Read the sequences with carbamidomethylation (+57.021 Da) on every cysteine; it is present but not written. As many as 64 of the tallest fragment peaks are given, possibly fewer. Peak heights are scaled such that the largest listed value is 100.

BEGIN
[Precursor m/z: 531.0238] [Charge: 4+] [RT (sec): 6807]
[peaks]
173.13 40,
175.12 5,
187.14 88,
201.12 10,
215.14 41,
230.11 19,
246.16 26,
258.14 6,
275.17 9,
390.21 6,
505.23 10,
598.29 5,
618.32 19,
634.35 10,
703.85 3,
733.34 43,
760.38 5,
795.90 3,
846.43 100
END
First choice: TQTVTAIEQAHLMVHADQK - high, 90%
Modified residues: none
Molecular formula: C90H149N27O30S
Precursor error: -1.1 ppm
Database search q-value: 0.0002
Protein: ATP-dependent RNA helicase DeaD (deaD, Q88LR1)
Position in protein: 214-232
Residues the ladder does not order: T1-Q2, T3-V4, E8-V14, H15-D17, Q18-K19
What each peak is:
y2	275.17
y5	598.29
y12++	703.85
y13++	760.38
y14++	795.90
y15++	846.43
b2	230.11
y2-NH3	258.14

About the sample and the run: The specimen is from Pseudomonas putida KT2440. Sample details: strain: PaW85 (KT2440 isogenic); material: whole cells; genotype: rluA deletion; medium: M9 glucose + casamino acids; time: mid-log phase. The enzyme used for digestion was trypsin. The mass spectrometer was LTQ Orbitrap XL.